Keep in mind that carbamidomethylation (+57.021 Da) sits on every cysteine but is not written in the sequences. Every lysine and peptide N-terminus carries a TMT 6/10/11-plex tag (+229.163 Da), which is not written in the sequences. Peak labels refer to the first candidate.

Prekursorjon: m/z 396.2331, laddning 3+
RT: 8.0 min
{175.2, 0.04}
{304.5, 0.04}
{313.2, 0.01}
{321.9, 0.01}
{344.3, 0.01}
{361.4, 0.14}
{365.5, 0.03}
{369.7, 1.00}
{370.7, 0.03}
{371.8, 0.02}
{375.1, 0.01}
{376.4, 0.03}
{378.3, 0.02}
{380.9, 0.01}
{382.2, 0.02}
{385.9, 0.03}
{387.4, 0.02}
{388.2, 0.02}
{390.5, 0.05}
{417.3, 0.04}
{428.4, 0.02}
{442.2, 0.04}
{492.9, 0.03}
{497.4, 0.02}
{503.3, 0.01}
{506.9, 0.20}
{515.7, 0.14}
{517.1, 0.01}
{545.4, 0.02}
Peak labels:
175.2 → y1
385.9 → b4²⁺
417.3 → y3
506.9 → b6²⁺
545.4 → y4
Candidate sequences:
1. RQQQIER (0.99)
Mods: only the fixed ones | Theoretical neutral mass: 1185.6781 Da | Explained intensity: 16% | Bonds covered: 3 of 6 | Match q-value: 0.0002 | Observed mass: 1185.677 Da | Residues the ladder does not order: R1-Q3, I5-E6

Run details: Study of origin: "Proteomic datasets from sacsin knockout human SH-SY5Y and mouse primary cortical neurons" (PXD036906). The biological source of the sample is Mus musculus. Proteins were proteolysed with trypsin. Precursor fragmentation: CID. Fragment masses are of low resolution, good to about 0.5 m/z.